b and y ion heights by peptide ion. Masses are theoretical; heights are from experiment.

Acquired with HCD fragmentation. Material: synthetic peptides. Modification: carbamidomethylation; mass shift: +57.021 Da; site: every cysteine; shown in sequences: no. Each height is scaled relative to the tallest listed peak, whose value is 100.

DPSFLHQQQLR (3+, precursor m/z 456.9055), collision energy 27
• 175.119   7 = y_1
• 213.087   14 = b_2
• 288.203   8 = y_2
• 300.119   5 = b_3
• 336.693   3 = y_5 2+
• 405.222   40 = y_6 2+
• 416.262   8 = y_3
• 461.764   31 = y_7 2+
• 535.299   26 = y_8 2+
• 544.320   13 = y_4
• 578.815   100 = y_9 2+
• 627.341   11 = y_10 2+
• 672.379   24 = y_5
• 809.438   12 = y_6
• 922.522   3 = y_7

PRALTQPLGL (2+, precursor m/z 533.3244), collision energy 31
• 132.102   4 = y_1
• 189.123   9 = y_2
• 254.161   2 = b_2
• 302.207   2 = y_3
• 325.198   13 = b_3
• 334.198   20 = b_6 2+
• 382.724   20 = b_7 2+
• 399.260   17 = y_4
• 438.282   3 = b_4
• 439.266   1 = b_8 2+
• 467.777   2 = b_9 2+
• 539.330   5 = b_5
• 667.389   100 = b_6
• 877.525   12 = b_8
• 934.547   7 = b_9

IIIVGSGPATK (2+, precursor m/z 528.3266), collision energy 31
• 227.175   97 = b_2
• 248.160   3 = y_2
• 340.259   26 = b_3
• 415.243   2 = y_9 2+
• 416.250   11 = y_4
• 473.272   11 = y_5
• 560.304   12 = y_6
• 617.325   93 = y_7
• 716.394   78 = y_8
• 829.478   100 = y_9
• 942.562   8 = y_10

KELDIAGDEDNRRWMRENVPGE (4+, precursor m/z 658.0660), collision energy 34
• 148.060   11 = y_1
• 205.082   3 = y_2
• 258.145   8 = b_2
• 302.135   51 = y_3
• 371.229   5 = b_3
• 401.203   2 = y_4
• 486.256   7 = b_4
• 515.256   43 = y_12 3+
• 553.599   9 = y_13 3+
• 596.613   47 = y_14 3+
• 599.340   6 = b_5
• 634.955   3 = y_15 3+
• 637.309   3 = y_10 2+
• 653.962   4 = y_16 3+
• 670.377   1 = b_6
• 677.641   20 = y_17 3+
• 715.336   69 = y_18 3+
• 743.687   2 = b_18 3+
• 753.678   46 = y_19 3+
• 772.381   14 = y_12 2+
• 791.373   100 = y_20 3+
• 800.390   3 = y_7
• 828.068   1 = b_21 3+
• 829.894   3 = y_13 2+
• 834.387   87 = y_21 3+
• 842.425   3 = b_8
• 894.416   4 = y_14 2+
• 951.929   3 = y_15 2+
• 980.440   7 = y_16 2+
• 1015.958   8 = y_17 2+
• 1072.500   4 = y_18 2+
• 1086.495   2 = b_10
• 1130.014   3 = y_19 2+

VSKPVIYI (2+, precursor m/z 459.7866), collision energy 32
• 132.102   100 = y_1
• 187.108   13 = b_2
• 295.165   98 = y_2
• 312.708   3 = b_6 2+
• 315.203   9 = b_3
• 394.239   4 = b_7 2+
• 408.249   3 = y_3
• 412.255   9 = b_4
• 511.324   31 = b_5
• 604.370   18 = y_5
• 624.408   68 = b_6
• 732.465   14 = y_6
• 787.471   11 = b_7
• 819.497   20 = y_7

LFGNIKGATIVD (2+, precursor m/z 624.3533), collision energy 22
• 134.045   4 = y_1
• 233.113   68 = y_2
• 261.160   17 = b_2
• 318.181   3 = b_3
• 346.197   3 = y_3
• 432.224   4 = b_4
• 447.245   2 = y_4
• 451.758   7 = b_9 2+
• 508.300   36 = b_10 2+
• 545.308   10 = b_5
• 557.835   46 = b_11 2+
• 567.811   4 = y_11 2+
• 575.304   1 = y_6
• 673.403   3 = b_6
• 703.398   6 = y_7
• 801.462   5 = b_8
• 816.483   3 = y_8
• 902.509   23 = b_9
• 930.525   2 = y_9
• 987.547   31 = y_10
• 1015.594   100 = b_10
• 1114.662   4 = b_11
• 1134.615   3 = y_11

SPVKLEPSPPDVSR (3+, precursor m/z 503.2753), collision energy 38
• 175.119   10 = y_1
• 185.092   15 = b_2
• 262.151   3 = y_2
• 284.160   8 = b_3
• 287.153   17 = y_5 2+
• 335.680   42 = y_6 2+
• 361.219   37 = y_3
• 376.221   5 = b_7 2+
• 412.255   6 = b_4
• 476.246   16 = y_4
• 525.340   10 = b_5
• 573.299   100 = y_5
• 574.303   23 = b_11 2+
• 654.382   19 = b_6
• 670.352   34 = y_6
• 751.435   3 = b_7
• 757.384   4 = y_7
• 838.467   5 = b_8
• 854.437   3 = y_8

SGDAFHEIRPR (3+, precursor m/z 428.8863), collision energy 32
• 145.061   35 = b_2
• 175.119   8 = y_1
• 260.088   32 = b_3
• 271.182   25 = y_4 2+
• 272.172   15 = y_2
• 331.125   3 = b_4
• 335.703   8 = y_5 2+
• 404.233   67 = y_6 2+
• 428.273   6 = y_3
• 477.767   66 = y_7 2+
• 513.286   100 = y_8 2+
• 541.357   13 = y_4
• 570.799   65 = y_9 2+
• 599.310   59 = y_10 2+
• 670.399   9 = y_5
• 807.458   4 = y_6

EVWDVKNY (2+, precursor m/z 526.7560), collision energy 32
• 182.081   77 = y_1
• 229.118   42 = b_2
• 296.124   36 = y_2
• 379.198   5 = b_6 2+
• 412.701   8 = y_6 2+
• 424.219   100 = y_3
• 523.287   57 = y_4
• 530.225   6 = b_4
• 638.314   73 = y_5
• 824.394   70 = y_6
• 871.431   7 = b_7

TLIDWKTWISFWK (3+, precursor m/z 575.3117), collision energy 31
• 147.113   21 = y_1
• 215.139   74 = b_2
• 328.223   4 = b_3
• 333.192   24 = y_2
• 480.261   10 = y_3
• 548.303   14 = y_8 2+
• 567.293   39 = y_4
• 641.343   51 = y_9 2+
• 680.377   20 = y_5
• 698.856   56 = y_10 2+
• 755.398   100 = y_11 2+
• 811.940   8 = y_12 2+
• 866.456   24 = y_6
• 967.504   58 = y_7
• 1095.599   22 = y_8
• 1281.678   6 = y_9